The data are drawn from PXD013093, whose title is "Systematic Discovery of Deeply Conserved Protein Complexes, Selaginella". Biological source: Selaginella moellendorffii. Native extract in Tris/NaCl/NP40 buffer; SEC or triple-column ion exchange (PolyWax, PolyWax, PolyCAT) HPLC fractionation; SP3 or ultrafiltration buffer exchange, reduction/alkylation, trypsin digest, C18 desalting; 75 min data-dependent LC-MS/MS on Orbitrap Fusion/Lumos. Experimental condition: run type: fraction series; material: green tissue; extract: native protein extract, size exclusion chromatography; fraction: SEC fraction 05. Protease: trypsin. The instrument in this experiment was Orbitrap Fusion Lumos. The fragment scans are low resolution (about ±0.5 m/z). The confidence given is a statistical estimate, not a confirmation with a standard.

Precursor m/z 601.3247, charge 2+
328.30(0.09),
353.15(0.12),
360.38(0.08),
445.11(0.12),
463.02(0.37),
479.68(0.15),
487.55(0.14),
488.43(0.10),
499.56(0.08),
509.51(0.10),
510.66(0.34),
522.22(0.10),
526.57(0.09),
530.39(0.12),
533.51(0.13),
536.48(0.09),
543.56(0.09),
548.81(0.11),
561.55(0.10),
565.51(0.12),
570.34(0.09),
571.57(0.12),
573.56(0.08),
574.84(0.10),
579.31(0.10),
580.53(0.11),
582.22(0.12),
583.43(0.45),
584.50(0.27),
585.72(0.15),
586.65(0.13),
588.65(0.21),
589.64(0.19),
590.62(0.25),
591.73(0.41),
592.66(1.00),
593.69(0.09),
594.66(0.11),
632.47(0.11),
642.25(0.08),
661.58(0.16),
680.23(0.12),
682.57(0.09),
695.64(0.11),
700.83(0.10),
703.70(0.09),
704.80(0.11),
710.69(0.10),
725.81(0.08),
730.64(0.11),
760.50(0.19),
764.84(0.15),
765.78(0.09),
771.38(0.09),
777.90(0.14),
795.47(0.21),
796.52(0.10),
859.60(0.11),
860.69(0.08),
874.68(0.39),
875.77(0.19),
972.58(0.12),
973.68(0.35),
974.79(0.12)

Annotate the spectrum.
  533.51 y5
  632.47 y6 +V
  703.70 y7 +A
  760.50 y8 +G
  874.68 y9 +N
  973.68 y10 +V
  328.30 b3 +DLV
  499.56 b5 +NG
  570.34 b6 +A
  592.66 precursor-H2O^2
  875.77 y9 M+1
  974.79 y10 M+1

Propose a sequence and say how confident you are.
DLVNGAVLESGK
Conf.: 99%

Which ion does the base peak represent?
The signal at m/z 592.66 is annotated precursor-H2O^2: the whole peptide after loss of water.